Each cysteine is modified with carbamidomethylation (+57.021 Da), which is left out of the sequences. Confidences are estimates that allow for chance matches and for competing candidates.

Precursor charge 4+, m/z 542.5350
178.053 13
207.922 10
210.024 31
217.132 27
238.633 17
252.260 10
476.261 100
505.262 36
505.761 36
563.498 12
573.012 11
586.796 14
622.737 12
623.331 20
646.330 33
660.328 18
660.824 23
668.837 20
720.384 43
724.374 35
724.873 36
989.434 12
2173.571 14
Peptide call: NARGERPLDYFKPFPGFR 0.90
Precursor error: -0.6 ppm
Intensity explained: 65%
Cleavages seen: 6 of 17
Stretches of unproven order: N1-D9, P15-R18
Fragment assignments: 476.261 y4; 238.633 y4^2; 623.331 y5; 720.384 y6; 505.262 b9^2; 586.796 b10^2; 660.328 b11^2; 724.374 b12^2; 505.761 b9^2 iso1; 660.824 b11^2 iso1; 724.873 b12^2 iso1

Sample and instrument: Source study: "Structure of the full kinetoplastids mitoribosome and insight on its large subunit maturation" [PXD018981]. The study covers Leishmania tarentolae and Trypanosoma cruzi cruzi. The digest was prepared with trypsin. Note that the instrument was Q Exactive.